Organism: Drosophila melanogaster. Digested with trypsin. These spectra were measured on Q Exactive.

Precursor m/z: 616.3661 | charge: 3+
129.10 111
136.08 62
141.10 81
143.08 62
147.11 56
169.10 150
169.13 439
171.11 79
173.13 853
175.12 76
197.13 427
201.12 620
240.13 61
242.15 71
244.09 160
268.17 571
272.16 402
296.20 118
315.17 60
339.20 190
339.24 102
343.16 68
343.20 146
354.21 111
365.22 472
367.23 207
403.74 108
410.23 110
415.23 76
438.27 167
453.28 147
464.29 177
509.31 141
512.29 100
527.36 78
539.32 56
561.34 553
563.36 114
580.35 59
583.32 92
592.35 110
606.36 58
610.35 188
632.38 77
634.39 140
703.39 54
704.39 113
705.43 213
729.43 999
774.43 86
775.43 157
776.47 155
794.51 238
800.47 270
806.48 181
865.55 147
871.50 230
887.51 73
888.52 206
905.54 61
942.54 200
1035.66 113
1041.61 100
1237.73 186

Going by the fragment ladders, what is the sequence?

The precursor sits at m/z 616.3661 with charge 3+, so the neutral mass is 1846.076 Da.

y ladder, read from the C-terminal end, beginning with water plus a proton (19.018):
y1 147.11: +128.09 = K
y3 365.22: +218.11 = tentatively A + F, order unknown
y4 464.29: +99.07 = V
y5 561.34: +97.05 = P
y6 632.38: +71.04 = A
y7 729.43: +97.05 = P
y8 800.47: +71.04 = A
y9 871.50: +71.03 = A
y10 942.54: +71.04 = A
y11 1041.61: +99.07 = V
y13 1237.73: +196.12 = tentatively P + V, order unknown
Taking the last y ion from MH+ leaves 609.35 = residues not identified by this step

Stepping through the b ions from the N-terminus, beginning from a proton (1.007):
b2 201.12: +200.11 = tentatively L/I + S, or T + V, order unknown
b3 272.16: +71.04 = A
b4 343.20: +71.04 = A
b6 539.32: +196.12 = tentatively P + V, order unknown
b7 610.35: +71.03 = A
b9 806.48: +196.13 = tentatively P + V, order unknown
b10 905.54: +99.06 = V

Combined: [200.11]AA[196.12]A[196.13]VAAAPAPV[218.11]K. These steps give only the mass of each gap.

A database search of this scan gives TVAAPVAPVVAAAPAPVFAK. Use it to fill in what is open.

200.11 = TV (calculated 200.116)
196.12 = PV (calculated 196.121)
196.13 = PV (calculated 196.121)
218.11 = FA (calculated 218.106)
Peptide mass: 1846.072 Da (calculated).

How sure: 0.99
Annotated peaks:
  147.11 y1
  365.22 y3
  464.29 y4
  561.34 y5
  632.38 y6
  729.43 y7
  800.47 y8
  871.50 y9
  942.54 y10
  1041.61 y11
  1237.73 y13
  201.12 b2
  272.16 b3
  343.20 b4
  539.32 b6
  610.35 b7
  806.48 b9
  905.54 b10
  129.10 y1-H2O
  592.35 b7-H2O
  173.13 a2
  141.10 internal AP-CO
  143.08 internal AA
  169.10 internal AP
  169.13 internal PV-CO
  171.11 internal VA
  197.13 internal PV
  240.13 internal AAP
  242.15 internal VAA
  268.17 internal APV
  296.20 internal PVV
  339.20 internal VAAP
  367.23 internal VAPV
  415.23 internal APVF
  438.27 internal PVVAA
  509.31 internal PVVAAA
  512.29 internal PAPVF
  563.36 internal PVAPVV
  583.32 internal PAPVFA